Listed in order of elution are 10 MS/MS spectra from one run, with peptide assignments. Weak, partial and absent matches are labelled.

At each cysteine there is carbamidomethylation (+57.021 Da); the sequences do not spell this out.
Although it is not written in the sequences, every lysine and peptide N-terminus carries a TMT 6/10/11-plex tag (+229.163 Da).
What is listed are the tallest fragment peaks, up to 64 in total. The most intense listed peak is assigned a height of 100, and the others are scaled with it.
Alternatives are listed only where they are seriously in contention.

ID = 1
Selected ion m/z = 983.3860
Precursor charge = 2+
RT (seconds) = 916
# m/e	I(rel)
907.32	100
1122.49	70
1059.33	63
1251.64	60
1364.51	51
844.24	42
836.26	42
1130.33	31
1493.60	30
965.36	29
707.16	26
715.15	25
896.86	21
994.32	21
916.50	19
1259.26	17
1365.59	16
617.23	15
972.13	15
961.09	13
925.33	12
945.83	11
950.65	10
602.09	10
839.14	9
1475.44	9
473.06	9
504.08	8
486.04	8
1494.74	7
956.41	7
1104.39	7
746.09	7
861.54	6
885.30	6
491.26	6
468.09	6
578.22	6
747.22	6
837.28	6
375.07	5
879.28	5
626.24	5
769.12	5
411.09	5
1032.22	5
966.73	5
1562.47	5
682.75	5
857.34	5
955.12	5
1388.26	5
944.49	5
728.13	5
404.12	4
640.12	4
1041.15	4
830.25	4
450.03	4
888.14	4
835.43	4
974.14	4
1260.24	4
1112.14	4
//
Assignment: SSSSEEASQELES[+79.9663]DDG
P(correct): 0.99
Theoretical neutral mass: 1964.7575 Da | Cleavages seen: 11 of 15 | Organism: Mus musculus
Identified fragments: 375.07 [y4-H3PO4], 404.12 [b2], 473.06 [y4], 491.26 [b3], 504.08 [y5-H3PO4], 578.22 [b4], 602.09 [y5], 617.23 [y6-H3PO4], 707.16 [b5], 715.15 [y6], 746.09 [y7-H3PO4], 836.26 [b6], 837.28 [b6 iso1], 844.24 [y7], 879.28 [a7], 907.32 [b7], 955.12 [y8-NH3], 961.09 [y9-H3PO4], 972.13 [y8], 994.32 [b8], 1032.22 [y10-H3PO4], 1041.15 [y9-H2O], 1059.33 [y9], 1104.39 [b9-H2O], 1122.49 [b9], 1130.33 [y10], 1251.64 [b10], 1259.26 [y11], 1260.24 [y11 iso1], 1364.51 [b11], 1365.59 [b11 iso1], 1388.26 [y12], 1475.44 [y13], 1493.60 [b12], 1494.74 [b12 iso1]

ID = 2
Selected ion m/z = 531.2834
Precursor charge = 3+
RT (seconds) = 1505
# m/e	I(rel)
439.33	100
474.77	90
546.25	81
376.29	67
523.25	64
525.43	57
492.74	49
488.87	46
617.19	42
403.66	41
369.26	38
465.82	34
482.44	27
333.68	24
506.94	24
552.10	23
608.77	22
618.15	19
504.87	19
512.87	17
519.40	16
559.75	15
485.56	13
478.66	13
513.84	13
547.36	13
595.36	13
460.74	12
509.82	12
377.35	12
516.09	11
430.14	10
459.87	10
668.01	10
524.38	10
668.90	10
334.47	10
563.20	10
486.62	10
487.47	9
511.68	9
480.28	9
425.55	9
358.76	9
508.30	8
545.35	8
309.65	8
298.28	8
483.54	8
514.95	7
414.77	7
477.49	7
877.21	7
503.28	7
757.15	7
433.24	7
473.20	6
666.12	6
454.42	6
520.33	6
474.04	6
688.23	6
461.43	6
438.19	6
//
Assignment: NGHGAAS[+79.9663]AAGLK
P(correct): 0.99
Theoretical neutral mass: 1590.8285 Da | Cleavages seen: 8 of 11
Identified fragments: 298.28 [b4++], 333.68 [b5++], 369.26 [b6++], 376.29 [y1], 377.35 [y1 iso1], 403.66 [b7-H3PO4++], 414.77 [y7-H3PO4++], 439.33 [b8-H3PO4++], 474.77 [b9-H3PO4++], 503.28 [b10-H3PO4++], 525.43 [parent-H2O+++], 546.25 [y3], 547.36 [y3 iso1], 552.10 [b10++], 559.75 [b11-H3PO4++], 595.36 [b4], 608.77 [b11++], 617.19 [y4], 618.15 [y4 iso1], 666.12 [b5], 688.23 [y5], 877.21 [b8-H3PO4]

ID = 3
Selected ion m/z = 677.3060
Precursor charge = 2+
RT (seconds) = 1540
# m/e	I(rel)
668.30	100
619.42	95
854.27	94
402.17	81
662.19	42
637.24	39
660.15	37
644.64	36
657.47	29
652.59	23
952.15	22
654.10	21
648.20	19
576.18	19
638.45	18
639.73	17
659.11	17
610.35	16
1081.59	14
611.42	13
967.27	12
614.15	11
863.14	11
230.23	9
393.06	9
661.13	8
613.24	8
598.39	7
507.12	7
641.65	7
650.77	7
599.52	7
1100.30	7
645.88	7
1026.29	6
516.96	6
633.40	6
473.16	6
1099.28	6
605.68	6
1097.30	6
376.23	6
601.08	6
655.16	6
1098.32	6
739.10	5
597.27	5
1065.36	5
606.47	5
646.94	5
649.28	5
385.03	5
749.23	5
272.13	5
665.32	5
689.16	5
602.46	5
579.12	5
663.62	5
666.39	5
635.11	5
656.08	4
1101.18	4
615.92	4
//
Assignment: YNS[+79.9663]YDINR
P(correct): 0.99
Theoretical neutral mass: 1352.5965 Da | Cleavages seen: 4 of 7 | Organism: Mus musculus
Identified fragments: 272.13 [y2-NH3], 385.03 [y3-NH3], 393.06 [b1], 402.17 [y3], 507.12 [b2], 576.18 [b3-H3PO4], 668.30 [parent-H2O++], 739.10 [b4-H3PO4], 749.23 [y6-H3PO4], 854.27 [b5-H3PO4], 863.14 [y7-H3PO4], 952.15 [b5], 967.27 [b6-H3PO4], 1065.36 [b6]

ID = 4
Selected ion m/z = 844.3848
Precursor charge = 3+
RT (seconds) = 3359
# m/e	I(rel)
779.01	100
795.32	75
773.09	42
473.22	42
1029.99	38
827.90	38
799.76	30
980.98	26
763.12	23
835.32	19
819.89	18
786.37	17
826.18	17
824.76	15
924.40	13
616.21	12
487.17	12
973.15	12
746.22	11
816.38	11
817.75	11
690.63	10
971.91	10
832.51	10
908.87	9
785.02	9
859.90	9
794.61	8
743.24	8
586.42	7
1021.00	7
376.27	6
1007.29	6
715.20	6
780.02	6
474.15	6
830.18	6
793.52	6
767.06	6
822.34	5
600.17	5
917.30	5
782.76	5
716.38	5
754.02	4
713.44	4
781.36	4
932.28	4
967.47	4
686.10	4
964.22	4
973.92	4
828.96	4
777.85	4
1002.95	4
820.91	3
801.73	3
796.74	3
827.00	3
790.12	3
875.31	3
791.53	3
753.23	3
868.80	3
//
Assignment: TAS[+79.9663]ETRSEGS[+79.9663]EYEEIPK
P(correct): 0.20
Alternatives: TASETRS[+79.9663]EGS[+79.9663]EYEEIPK (prob. 0.20); TAS[+79.9663]ET[+79.9663]RSEGSEYEEIPK (prob. 0.15); TAS[+79.9663]ETRS[+79.9663]EGSEYEEIPK (prob. 0.10); none of these (prob. 0.35)
Identified fragments under the best match: 376.27 [y1], 473.22 [y2], 474.15 [y2 iso1], 763.12 [b11++], 781.36 [b5-H2O], 795.32 [b12-H3PO4++], 835.32 [b12-H2O++], 859.90 [b13-H3PO4++], 924.40 [b14-H3PO4++], 973.15 [y14-H2O++ or b14++], 980.98 [b15-H3PO4++], 1029.99 [b15++]

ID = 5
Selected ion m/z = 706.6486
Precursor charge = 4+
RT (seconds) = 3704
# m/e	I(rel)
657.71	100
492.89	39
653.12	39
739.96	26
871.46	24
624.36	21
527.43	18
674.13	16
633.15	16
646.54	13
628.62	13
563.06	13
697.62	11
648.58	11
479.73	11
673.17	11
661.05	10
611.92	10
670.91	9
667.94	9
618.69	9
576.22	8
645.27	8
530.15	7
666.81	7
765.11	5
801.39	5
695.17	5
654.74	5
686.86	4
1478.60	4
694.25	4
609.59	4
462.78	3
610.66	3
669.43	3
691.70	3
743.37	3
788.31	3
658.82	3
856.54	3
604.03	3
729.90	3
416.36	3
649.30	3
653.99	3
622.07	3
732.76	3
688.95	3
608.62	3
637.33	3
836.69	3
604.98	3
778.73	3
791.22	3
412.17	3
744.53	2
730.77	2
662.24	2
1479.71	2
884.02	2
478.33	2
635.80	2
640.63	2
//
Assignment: ARPAQAPVSEELPPS[+79.9663]PKPGK
P(correct): 0.90
Theoretical neutral mass: 2822.5664 Da | Cleavages seen: 4 of 19 | Organism: Mus musculus
Identified fragments: 416.36 [y2-NH3], 492.89 [y5++], 527.43 [y6-H3PO4++], 576.22 [y7-H3PO4++ or y6++], 618.69 [b10++], 624.36 [y8-H3PO4++], 729.90 [y9++], 739.96 [b12++], 871.46 [b15-H3PO4++]

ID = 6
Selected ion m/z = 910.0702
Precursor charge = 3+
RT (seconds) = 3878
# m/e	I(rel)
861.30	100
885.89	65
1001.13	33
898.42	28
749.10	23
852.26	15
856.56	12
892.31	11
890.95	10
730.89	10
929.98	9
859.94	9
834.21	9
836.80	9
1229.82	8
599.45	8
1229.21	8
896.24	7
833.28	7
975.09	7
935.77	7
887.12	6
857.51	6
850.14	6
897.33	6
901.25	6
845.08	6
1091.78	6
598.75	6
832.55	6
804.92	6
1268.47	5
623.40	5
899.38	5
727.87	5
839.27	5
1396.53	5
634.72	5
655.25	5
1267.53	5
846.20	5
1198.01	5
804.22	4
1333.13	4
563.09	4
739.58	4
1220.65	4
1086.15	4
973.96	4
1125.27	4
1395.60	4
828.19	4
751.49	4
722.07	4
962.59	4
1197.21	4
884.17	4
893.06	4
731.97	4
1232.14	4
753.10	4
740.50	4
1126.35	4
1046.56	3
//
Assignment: VGQGYVYEAAQTEQDEYDT[+79.9663]PR
P(correct): 0.80
Alternatives: VGQGYVYEAAQTEQDEY[+79.9663]DTPR (prob. 0.10); none of these (prob. 0.10)
Organism: Mus musculus
Identified fragments under the best match: 730.89 [y5 or y11++], 749.10 [b12++], 753.10 [y13-H3PO4++], 833.28 [b6], 859.94 [y6], 975.09 [y7], 1125.27 [b8], 1126.35 [b8 iso1], 1232.14 [y9], 1267.53 [b10], 1333.13 [y10], 1395.60 [b11]

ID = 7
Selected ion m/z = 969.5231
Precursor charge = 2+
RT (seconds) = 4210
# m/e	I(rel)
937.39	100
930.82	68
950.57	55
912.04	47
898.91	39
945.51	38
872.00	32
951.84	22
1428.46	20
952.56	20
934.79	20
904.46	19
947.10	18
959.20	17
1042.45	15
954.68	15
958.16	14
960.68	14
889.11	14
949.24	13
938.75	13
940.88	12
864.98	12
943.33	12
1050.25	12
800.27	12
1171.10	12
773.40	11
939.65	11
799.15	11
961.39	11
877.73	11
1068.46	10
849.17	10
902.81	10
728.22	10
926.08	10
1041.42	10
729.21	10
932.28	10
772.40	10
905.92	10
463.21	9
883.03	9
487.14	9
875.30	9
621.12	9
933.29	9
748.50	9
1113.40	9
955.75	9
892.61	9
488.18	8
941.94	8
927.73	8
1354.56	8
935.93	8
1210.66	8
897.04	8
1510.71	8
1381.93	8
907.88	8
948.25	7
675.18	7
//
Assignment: EQTASAPAT[+79.9663]PLVSK
P(correct): 0.45
Alternatives: EQTAS[+79.9663]APATPLVSK (prob. 0.25); EQT[+79.9663]ASAPATPLVSK (prob. 0.20)
Organism: Mus musculus
Identified fragments under the best match: 463.21 [y2], 487.14 [b2], 772.40 [y5], 800.27 [b6-NH3], 960.68 [parent-H2O++], 1068.46 [b9-H3PO4]

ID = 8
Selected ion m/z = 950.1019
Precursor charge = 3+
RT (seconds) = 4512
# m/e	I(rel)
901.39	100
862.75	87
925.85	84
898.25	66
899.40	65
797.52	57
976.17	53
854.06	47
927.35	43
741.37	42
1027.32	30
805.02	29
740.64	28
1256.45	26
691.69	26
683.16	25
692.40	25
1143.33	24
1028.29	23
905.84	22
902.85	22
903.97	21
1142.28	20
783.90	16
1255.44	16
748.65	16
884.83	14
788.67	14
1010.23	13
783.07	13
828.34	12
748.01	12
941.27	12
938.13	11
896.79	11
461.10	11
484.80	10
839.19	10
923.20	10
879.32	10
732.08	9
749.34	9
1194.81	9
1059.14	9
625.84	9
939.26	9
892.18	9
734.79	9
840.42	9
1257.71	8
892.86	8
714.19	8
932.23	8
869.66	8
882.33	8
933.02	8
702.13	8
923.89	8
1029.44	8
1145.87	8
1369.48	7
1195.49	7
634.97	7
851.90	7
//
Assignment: GLNTSHES[+79.9663]DDDILDEPSGPVGTQR
P(correct): 0.75
Alternatives: GLNTS[+79.9663]HESDDDILDEPSGPVGTQR (prob. 0.15); GLNT[+79.9663]SHESDDDILDEPSGPVGTQR (prob. 0.10)
Organism: Mus musculus
Identified fragments under the best match: 461.10 [y4], 484.80 [b7++], 625.84 [b9++], 683.16 [b10++], 691.69 [b11-H3PO4++], 702.13 [b5], 714.19 [y7], 740.64 [b11++], 797.52 [b12++], 805.02 [b13-H3PO4++], 839.19 [b6], 854.06 [b13++], 862.75 [b14-H3PO4++], 898.25 [y9], 927.35 [b15-H3PO4++], 941.27 [y17++], 976.17 [b15++], 1010.23 [y10-NH3], 1027.32 [y10], 1028.29 [y10 iso1], 1142.28 [y11], 1145.87 [b20-H3PO4++], 1194.81 [b20++], 1255.44 [y12]

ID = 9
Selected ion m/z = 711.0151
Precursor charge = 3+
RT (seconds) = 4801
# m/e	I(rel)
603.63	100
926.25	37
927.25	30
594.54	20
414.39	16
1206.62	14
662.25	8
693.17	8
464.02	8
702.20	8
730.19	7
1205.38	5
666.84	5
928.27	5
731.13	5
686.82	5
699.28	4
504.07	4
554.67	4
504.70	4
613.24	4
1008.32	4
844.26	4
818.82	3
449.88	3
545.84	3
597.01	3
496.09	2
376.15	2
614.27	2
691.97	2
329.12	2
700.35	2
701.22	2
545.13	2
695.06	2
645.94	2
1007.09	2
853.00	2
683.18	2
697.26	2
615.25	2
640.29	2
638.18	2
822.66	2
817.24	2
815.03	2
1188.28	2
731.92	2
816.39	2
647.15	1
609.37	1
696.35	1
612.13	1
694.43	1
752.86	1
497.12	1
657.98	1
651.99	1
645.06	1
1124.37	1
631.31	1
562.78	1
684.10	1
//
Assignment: AGEQDPVPTPAELTS[+79.9663]PGR
P(correct): 0.95
Theoretical neutral mass: 2130.0197 Da | Cleavages seen: 7 of 17 | Organism: Mus musculus
Identified fragments: 329.12 [y3], 414.39 [b6++], 464.02 [b7++], 496.09 [y4], 504.07 [y9++], 594.54 [y11-H2O++ or y11-NH3++], 597.01 [y5], 603.63 [y11++], 693.17 [y6-NH3], 730.19 [b5], 926.25 [b7], 1205.38 [y11], 1206.62 [y12-H3PO4]

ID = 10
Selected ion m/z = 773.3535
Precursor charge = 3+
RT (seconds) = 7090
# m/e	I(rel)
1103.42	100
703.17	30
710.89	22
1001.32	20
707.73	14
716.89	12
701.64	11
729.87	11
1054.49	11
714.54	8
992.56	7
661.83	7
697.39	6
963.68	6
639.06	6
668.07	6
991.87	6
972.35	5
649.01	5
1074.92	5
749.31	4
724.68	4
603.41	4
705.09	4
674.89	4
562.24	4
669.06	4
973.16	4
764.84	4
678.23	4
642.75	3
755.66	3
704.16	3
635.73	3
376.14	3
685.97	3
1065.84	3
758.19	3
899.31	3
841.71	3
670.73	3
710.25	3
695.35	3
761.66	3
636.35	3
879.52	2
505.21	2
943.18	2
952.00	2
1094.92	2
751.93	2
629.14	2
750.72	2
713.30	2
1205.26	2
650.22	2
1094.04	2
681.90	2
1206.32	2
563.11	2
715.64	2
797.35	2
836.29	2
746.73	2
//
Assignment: SVS[+79.9663]ENS[+79.9663]LVAMDFSGEK
P(correct): 0.55
Alternatives: S[+79.9663]VSENS[+79.9663]LVAMDFSGEK (prob. 0.20); S[+79.9663]VS[+79.9663]ENSLVAMDFSGEK (prob. 0.05); none of these (prob. 0.20)
Organism: Mus musculus
Identified fragments under the best match: 376.14 [y1], 505.21 [y2], 562.24 [y3], 563.11 [y3 iso1], 603.41 [b8++], 952.00 [y14++], 1001.32 [y15++]

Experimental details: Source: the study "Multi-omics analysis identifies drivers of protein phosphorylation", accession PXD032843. The sample is from Mus musculus. The study asks which genetic factors drive protein phosphorylation across genetically diverse mice. Heart, kidney and liver from one male and one female mouse of each of 58 Collaborative Cross strains were profiled for proteins, phosphopeptides and transcripts. Phosphorylation QTL were mapped and mediation analysis identified kinases and other regulators. Each run is a TMT multiplex of many mice. The sample: strain: Collaborative Cross strains (mixed in multiplex); material: liver; treatment: fasted 6 hours; extract: Fe-NTA phosphopeptide enrichment; multiplexed samples: male and female mice of 58 Collaborative Cross strains plus pooled reference. The peptides come from proteins digested with trypsin. Peptide fragmentation: CID. Fragments were measured at unit resolution, so match them within 0.5 m/z.